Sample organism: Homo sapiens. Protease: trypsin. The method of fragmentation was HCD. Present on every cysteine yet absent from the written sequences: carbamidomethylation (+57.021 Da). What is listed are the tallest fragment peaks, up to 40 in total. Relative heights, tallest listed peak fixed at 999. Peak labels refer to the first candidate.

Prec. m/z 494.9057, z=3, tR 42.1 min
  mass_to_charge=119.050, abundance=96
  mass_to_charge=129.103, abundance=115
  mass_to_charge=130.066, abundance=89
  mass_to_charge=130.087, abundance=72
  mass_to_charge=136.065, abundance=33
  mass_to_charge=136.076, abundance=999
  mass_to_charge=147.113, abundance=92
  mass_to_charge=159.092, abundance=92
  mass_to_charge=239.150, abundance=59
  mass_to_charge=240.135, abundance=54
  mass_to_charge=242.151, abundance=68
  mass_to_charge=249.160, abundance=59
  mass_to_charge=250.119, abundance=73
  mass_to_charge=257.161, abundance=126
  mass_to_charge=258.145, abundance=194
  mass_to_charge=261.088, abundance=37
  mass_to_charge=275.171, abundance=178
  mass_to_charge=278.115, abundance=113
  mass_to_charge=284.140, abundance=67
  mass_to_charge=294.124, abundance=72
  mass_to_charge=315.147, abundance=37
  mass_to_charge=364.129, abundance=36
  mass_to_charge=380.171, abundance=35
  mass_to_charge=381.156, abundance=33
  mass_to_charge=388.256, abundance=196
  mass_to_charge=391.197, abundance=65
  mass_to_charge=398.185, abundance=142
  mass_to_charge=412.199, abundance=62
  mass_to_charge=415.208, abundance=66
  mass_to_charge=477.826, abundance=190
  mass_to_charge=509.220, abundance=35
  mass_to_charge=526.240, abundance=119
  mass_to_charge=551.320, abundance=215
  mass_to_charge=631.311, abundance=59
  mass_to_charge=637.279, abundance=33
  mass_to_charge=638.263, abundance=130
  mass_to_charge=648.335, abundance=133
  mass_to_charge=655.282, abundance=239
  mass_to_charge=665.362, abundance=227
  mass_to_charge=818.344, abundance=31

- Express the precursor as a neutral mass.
  In daltons, 1481.695, from (m/z − 1.00728) × 3.

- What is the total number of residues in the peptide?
  11 amino acid residues.

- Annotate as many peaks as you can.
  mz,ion
147.113,y1
275.171,y2
388.256,y3
551.320,y4
665.362,y5
398.185,b3
526.240,b4
655.282,b5
818.344,b6
129.103,y1-H2O
130.087,y1-NH3
257.161,y2-H2O
258.145,y2-NH3
648.335,y5-NH3
380.171,b3-H2O
381.156,b3-NH3
637.279,b5-H2O
638.263,b5-NH3
242.151,LQ internal
250.119,YN-CO internal
278.115,YN internal
284.140,PW internal
315.147,WQ internal
391.197,NYL internal
412.199,PWQ internal
136.076,immonium Y
159.092,immonium W

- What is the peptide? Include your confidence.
  NPWQEYNYLQK
Match confidence: almost certain

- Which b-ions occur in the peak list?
  b3, b4, b5 and b6.

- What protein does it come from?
  Conserved oligomeric Golgi complex subunit 7 (COG7, P83436), residues 527 to 537.

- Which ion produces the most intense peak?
  You are looking at immonium Y at m/z 136.076, which corresponds to the immonium ion of tyrosine.